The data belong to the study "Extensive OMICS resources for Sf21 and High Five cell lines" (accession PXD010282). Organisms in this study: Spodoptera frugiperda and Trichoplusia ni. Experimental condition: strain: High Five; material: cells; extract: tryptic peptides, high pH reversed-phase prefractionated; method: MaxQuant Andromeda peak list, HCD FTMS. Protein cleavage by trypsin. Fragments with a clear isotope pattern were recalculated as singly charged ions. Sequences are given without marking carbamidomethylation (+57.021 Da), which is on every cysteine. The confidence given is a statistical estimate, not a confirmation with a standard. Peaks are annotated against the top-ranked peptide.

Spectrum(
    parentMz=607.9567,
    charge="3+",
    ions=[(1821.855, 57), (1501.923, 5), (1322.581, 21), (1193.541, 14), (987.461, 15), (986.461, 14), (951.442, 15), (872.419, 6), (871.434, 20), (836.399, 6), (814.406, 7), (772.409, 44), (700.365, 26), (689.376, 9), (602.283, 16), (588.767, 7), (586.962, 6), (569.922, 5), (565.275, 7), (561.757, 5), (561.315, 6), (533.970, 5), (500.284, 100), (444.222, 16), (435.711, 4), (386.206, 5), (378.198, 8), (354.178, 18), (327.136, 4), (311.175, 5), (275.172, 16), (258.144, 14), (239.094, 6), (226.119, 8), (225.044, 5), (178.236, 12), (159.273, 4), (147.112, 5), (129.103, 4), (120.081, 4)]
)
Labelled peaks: 147.112 is y1, 275.172 is y2, 500.284 is y4, 700.365 is y6, 814.406 is y7, 871.434 is y8, 986.461 is y9, 561.315 is b4, 689.376 is b5, 951.442 is b7, 561.757 is b9 2+, 1193.541 is b10, 1322.581 is b11, 129.103 is y1-H2O, 258.144 is y2-NH3, 386.206 is y3-NH3, 772.409 is b6-CH4SO, 588.767 is b10-NH3 2+, 602.283 is precursor-NH3 3+, 1821.855 is precursor, 226.119 is int PQ, 354.178 is int PQQ, 120.081 is imm F, 987.461 is y9 M+1
Match: RKFEQM(+15.99)N(+0.98)GNAEPQQK
Confidence: 0.99
Formula: C75H120N24O27S; Monoisotopic mass: 1820.8475 Da; Explained intensity: 81%; Cleavages seen: 10 of 14; Neutral mass: 1820.848 Da